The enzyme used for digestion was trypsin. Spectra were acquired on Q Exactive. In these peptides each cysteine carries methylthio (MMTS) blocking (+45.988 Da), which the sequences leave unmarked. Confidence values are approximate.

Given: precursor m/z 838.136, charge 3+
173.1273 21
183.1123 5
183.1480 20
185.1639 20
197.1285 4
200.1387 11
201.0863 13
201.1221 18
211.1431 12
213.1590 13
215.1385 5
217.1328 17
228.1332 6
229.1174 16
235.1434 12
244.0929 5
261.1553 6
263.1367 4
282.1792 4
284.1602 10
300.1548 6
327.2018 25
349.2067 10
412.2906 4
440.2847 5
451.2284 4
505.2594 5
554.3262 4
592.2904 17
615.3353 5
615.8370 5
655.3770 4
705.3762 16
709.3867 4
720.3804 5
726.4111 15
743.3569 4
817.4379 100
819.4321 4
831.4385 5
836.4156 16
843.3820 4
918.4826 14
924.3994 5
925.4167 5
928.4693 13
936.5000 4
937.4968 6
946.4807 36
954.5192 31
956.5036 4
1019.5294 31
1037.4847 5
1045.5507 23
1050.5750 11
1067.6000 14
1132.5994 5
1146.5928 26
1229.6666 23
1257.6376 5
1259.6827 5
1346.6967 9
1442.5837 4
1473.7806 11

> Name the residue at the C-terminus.
Lysine, K.

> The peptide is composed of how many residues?
24 amino acid residues.

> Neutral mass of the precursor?
2511.386 Da, the result of (m/z minus 1.00728) times 3.

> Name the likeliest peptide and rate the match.
IVNINTALDIVSLTVEPGNTVTTK
Confidence: 0.99

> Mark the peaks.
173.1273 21 internal SL-28
183.1123 5 internal SL-18
183.1480 20 unassigned
185.1639 20 a(2)
197.1285 4 internal LT-18
200.1387 11 internal NI-28
201.0863 13 unassigned
201.1221 18 internal SL
211.1431 12 unassigned
213.1590 13 b(2)
215.1385 5 internal LT
217.1328 17 unassigned
228.1332 6 internal NI
229.1174 16 internal LD
235.1434 12 unassigned
244.0929 5 unassigned
261.1553 6 unassigned
263.1367 4 unassigned
282.1792 4 unassigned
284.1602 10 unassigned
300.1548 6 internal ALD
327.2018 25 b(3)
349.2067 10 y(3)
412.2906 4 a(4)
440.2847 5 b(4)
451.2284 4 unassigned
505.2594 5 unassigned
554.3262 4 b(5)
592.2904 17 unassigned
615.3353 5 unassigned
615.8370 5 unassigned
655.3770 4 b(6)
705.3762 16 unassigned
709.3867 4 b(7)-17
720.3804 5 y(7)
726.4111 15 b(7)
743.3569 4 unassigned
817.4379 100 y(8)
819.4321 4 unassigned
831.4385 5 unassigned
836.4156 16 unassigned
843.3820 4 unassigned
918.4826 14 unassigned
924.3994 5 unassigned
925.4167 5 unassigned
928.4693 13 y(9)-18
936.5000 4 b(9)-18
937.4968 6 b(9)-17
946.4807 36 y(9)
954.5192 31 b(9)
956.5036 4 unassigned
1019.5294 31 unassigned
1037.4847 5 unassigned
1045.5507 23 y(10)
1050.5750 11 b(10)-17
1067.6000 14 b(10)
1132.5994 5 unassigned
1146.5928 26 y(11)
1229.6666 23 unassigned
1257.6376 5 unassigned
1259.6827 5 y(12)
1346.6967 9 y(13)
1442.5837 4 unassigned
1473.7806 11 unassigned